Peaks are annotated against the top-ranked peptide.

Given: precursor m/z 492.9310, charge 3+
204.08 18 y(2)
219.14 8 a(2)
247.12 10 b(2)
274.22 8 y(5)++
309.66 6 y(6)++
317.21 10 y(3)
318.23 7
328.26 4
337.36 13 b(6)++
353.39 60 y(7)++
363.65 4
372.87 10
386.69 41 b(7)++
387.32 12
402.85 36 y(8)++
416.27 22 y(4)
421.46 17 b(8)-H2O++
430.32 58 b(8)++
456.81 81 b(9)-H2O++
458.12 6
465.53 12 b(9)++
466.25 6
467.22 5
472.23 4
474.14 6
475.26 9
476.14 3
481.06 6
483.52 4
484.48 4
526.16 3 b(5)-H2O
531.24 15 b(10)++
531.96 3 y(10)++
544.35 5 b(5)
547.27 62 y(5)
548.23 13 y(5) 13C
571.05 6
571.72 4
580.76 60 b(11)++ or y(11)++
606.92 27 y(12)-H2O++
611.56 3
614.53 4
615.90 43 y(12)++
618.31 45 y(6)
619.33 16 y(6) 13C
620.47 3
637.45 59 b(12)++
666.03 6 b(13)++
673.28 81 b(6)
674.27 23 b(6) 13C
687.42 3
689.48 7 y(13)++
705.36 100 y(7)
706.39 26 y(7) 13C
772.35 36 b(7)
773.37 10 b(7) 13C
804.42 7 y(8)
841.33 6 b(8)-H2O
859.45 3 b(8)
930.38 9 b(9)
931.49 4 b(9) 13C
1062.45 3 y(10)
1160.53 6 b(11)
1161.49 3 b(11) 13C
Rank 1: VFAPEEVSAMVLGK - confident, 99%
Precursor error: +1.2 ppm
Explained intensity: 91%
Bonds covered: 12 of 13
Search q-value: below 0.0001
Precursor neutral mass: 1475.771 Da
Residues the ladder does not order: A3-P4

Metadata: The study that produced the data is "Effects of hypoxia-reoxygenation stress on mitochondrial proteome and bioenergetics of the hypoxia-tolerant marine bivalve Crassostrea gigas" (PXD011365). Biological source: Magallana gigas. Sample details: material: gill mitochondria; extract: phosphoprotein-enriched mitochondrial proteins. Proteolysis: trypsin. Fragment tolerance: 0.5 m/z.